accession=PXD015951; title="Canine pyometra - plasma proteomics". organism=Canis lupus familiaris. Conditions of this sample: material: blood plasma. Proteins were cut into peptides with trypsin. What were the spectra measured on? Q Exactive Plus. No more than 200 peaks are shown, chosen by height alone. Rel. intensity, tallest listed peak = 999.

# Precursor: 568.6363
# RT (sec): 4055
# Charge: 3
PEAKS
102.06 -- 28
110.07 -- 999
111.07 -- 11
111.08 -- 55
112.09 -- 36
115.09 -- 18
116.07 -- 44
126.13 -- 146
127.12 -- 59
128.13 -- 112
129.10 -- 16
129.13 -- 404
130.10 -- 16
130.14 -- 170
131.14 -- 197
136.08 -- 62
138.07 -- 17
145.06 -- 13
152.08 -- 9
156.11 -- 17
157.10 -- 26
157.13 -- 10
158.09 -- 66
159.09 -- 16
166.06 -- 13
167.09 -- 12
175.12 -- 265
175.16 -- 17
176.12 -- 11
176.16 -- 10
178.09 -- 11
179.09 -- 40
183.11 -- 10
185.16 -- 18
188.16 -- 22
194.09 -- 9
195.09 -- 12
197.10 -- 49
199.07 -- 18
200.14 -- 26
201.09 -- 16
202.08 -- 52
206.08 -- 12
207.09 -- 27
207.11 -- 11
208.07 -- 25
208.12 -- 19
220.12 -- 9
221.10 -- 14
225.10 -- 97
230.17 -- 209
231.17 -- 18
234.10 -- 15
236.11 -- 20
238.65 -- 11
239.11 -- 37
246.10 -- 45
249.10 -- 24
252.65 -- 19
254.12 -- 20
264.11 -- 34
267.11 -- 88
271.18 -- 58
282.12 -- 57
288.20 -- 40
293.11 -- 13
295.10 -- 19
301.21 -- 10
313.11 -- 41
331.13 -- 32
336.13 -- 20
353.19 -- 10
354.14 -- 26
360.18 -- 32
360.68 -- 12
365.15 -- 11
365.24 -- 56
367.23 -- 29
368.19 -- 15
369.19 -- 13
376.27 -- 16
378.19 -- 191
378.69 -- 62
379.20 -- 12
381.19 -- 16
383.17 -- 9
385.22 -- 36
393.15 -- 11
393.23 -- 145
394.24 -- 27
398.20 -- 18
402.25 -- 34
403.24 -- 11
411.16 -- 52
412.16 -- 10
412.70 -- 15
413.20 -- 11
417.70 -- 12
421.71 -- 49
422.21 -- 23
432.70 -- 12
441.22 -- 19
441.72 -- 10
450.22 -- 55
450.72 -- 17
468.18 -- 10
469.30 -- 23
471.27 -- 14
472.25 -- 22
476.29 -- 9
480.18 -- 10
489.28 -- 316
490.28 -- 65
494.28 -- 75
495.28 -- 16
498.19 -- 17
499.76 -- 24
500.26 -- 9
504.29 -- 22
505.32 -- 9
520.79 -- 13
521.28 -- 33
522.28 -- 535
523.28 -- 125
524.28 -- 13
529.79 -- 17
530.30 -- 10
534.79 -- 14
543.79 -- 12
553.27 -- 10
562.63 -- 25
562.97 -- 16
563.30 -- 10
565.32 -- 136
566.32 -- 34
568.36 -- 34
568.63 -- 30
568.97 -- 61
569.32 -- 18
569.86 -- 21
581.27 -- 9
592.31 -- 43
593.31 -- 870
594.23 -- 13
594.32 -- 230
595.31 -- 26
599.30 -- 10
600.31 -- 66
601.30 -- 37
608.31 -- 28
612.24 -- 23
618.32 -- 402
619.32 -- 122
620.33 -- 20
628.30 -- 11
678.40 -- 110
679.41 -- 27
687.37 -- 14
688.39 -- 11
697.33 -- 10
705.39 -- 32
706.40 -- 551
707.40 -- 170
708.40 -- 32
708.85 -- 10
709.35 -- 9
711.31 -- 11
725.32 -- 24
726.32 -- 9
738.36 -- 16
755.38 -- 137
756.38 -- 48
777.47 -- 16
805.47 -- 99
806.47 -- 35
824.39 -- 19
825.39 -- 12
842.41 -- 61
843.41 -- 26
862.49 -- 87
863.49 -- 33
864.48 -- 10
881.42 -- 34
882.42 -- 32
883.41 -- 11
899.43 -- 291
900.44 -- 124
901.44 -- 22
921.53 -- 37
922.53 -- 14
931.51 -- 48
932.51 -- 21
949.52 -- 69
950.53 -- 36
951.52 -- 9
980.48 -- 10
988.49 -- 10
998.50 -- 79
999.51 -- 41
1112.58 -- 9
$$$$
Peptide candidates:
1. [TMT6plex]-YEALVGSHESNIR [99%]
PTMs: a TMT 6/10/11-plex tag on the N-terminus
Calculated mass: 1702.8841 Da
Intensity explained: 87%
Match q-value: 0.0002
Protein match: Fibrinogen gamma chain (FGG, A0A8P0TNR1)
Precursor neutral mass: 1702.887 Da
What each peak is:
y1	175.12
y2	288.20
y3	402.25
y4	489.28
y5	618.32
y6	755.38
y6++	378.19
y7	842.41
y7++	421.71
y8	899.43
y8++	450.22
y9	998.50
y9++	499.76
b1	393.23
b2	522.28
b3	593.31
b4	706.40
b5	805.47
b6	862.49
b7	949.52
b8++	543.79
b9++	608.31
b11++	708.85
y1-NH3	158.09
y2-NH3	271.18
y3-NH3	385.22
y4-H2O	471.27
y4-NH3	472.25
y5-H2O	600.31
y6-NH3	738.36
y6-H2O++	369.19
y7-H2O++	412.70
y8-H2O	881.42
y8-H2O++	441.22
b7-H2O	931.51
b8-H2O++	534.79
a1	365.24
a2	494.28
a3	565.32
a4	678.40
a5	777.47
a7	921.53
prec-H2O+++	562.63
prec+++	568.63
internal VG-CO	129.10
internal GS	145.06
internal VG	157.10
internal SH-CO	197.10
internal EA	201.09
internal SN	202.08
internal SH-H2O	207.09
internal SH	225.10
internal HE-CO	239.11
internal HE-H2O	249.10
internal GSH-H2O	264.11
internal HE	267.11
internal GSH	282.12
internal ESN-H2O	313.11
internal ESN	331.13
internal SHE-H2O	336.13
internal SHE	354.14
internal VGSH	381.19
internal GSHE	411.16
internal HESN	468.18
imm(E)	102.06
imm(H)	110.07
imm(R-NH3)	112.09
imm(Y)	136.08
tag ion	230.17
reporter ion	126.13
reporter ion	127.12
reporter ion	128.13
reporter ion	129.13
reporter ion	130.14
reporter ion	131.14
imm(H) iso1	111.08
y1 iso1	176.12
tag ion iso1	231.17
y6++ iso1	378.69
y6++ iso2	379.20
b1 iso1	394.24
internal GSHE iso1	412.16
y7-H2O++ iso1	413.20
y7++ iso1	422.21
y8-H2O++ iso1	441.72
y8++ iso1	450.72
y4 iso1	490.28
a2 iso1	495.28
y9++ iso1	500.26
b2 iso1	523.28
b2 iso2	524.28
prec-H2O+++ iso1	562.97
prec-H2O+++ iso2	563.30
a3 iso1	566.32
prec+++ iso1	568.97
b3 iso1	594.32
y5 iso1	619.32
y5 iso2	620.33
a4 iso1	679.41
b4 iso1	707.40
b4 iso2	708.40
b11++ iso1	709.35
y6 iso1	756.38
b5 iso1	806.47
y7 iso1	843.41
b6 iso1	863.49
y8 iso1	900.44
y8 iso2	901.44
a7 iso1	922.53
b7-H2O iso1	932.51
b7 iso1	950.53
y9 iso1	999.51